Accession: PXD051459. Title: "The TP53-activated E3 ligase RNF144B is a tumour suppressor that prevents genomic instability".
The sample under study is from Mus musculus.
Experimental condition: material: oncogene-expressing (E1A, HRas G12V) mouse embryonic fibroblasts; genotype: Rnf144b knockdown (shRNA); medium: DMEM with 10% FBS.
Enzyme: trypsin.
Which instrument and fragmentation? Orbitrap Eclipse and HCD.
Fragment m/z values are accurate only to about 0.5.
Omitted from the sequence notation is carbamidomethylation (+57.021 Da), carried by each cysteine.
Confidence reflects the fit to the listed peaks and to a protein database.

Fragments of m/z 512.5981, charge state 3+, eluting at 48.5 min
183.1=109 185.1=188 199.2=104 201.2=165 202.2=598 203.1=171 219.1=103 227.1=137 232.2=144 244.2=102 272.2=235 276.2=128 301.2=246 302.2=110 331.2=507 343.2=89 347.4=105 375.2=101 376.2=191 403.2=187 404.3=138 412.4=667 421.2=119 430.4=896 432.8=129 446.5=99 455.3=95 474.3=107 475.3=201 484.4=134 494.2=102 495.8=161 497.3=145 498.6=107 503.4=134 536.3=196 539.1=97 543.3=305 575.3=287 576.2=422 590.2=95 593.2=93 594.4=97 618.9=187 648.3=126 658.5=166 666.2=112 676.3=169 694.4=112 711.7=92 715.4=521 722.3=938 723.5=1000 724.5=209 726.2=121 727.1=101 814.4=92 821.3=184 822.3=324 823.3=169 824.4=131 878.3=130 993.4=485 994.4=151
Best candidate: TRYN[Deamidated]GEVGDIVVGR (0.95)
Modifications: deamidation on N4; Formula: C65H106N20O23; Cleavages seen: 10 of 13; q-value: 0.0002; Source protein: Exosome complex component RRP4 (Exosc2, Q8VBV3); Protein positions: 74-87; Taxon: Mus musculus; Neutral mass: 1534.772 Da; Stretches of unproven order: T1-Y3, G13-R14
Fragment annotation: 232.2 is y2 | 331.2 is y3 | 430.4 is y4 | 543.3 is y5 | 658.5 is y6 | 715.4 is y7 | 814.4 is y8 | 421.2 is b3 | 536.3 is b4 | 593.2 is b5 | 722.3 is b6 | 821.3 is b7 | 878.3 is b8 | 993.4 is b9 | 497.3 is b9^2 | 412.4 is y4-H2O | 575.3 is b5-H2O | 576.2 is b5-NH3 | 994.4 is b9 iso1